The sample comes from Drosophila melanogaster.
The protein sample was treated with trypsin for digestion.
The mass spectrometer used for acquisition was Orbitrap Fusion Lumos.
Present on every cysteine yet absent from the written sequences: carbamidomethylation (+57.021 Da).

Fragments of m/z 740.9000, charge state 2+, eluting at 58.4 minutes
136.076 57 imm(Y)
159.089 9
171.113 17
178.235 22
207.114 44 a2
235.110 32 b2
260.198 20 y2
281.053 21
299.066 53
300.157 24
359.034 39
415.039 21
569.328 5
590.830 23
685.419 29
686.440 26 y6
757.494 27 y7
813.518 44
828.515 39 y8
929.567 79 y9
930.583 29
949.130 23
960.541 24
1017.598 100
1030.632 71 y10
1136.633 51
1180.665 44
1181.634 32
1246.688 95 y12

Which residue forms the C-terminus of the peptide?
Lysine, i.e. K.

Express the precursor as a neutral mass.
With 1.00728 as the proton mass, (m/z − 1.00728) × 2 = 1479.785 Da.

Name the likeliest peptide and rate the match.
  YASETTAALIAELK (confidence 0.99)